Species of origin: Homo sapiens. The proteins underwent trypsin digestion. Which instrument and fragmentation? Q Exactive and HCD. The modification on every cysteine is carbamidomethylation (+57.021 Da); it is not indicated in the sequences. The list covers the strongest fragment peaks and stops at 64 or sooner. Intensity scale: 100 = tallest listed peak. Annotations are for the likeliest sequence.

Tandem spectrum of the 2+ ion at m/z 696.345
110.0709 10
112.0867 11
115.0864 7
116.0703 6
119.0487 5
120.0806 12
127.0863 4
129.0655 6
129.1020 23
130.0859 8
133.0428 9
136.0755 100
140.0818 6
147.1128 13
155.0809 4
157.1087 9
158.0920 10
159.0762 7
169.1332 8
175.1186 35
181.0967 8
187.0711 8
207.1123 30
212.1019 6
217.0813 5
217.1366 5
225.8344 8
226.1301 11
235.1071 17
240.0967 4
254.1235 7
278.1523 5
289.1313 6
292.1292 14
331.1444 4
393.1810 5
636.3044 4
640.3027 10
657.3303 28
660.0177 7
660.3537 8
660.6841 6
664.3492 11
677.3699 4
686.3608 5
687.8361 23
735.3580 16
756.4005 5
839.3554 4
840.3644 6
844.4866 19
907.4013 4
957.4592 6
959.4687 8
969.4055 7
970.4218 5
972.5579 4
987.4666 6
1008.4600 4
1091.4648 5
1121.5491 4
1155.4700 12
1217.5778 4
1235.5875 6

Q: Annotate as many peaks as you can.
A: 175.1186 (y1 +R), 735.3580 (y6), 1008.4600 (y9 +TGD), 1121.5491 (y10 +L), 1235.5875 (y11 +N), 657.3303 (b6), 756.4005 (b7 +V), 987.4666 (b9 +CA), 1217.5778 (b11 +VM), 157.1087 (y1-H2O), 158.0920 (y1-NH3), 289.1313 (y2-NH3), 254.1235 (b2-NH3), 640.3027 (b6-NH3), 959.4687 (a9), 687.8361 (precursor-NH3²⁺), 331.1444 (int. VCA), 112.0867 (imm. R-NH3), 133.0428 (imm. C(cam))

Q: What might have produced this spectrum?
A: RNLTGDVCAVMR (99%)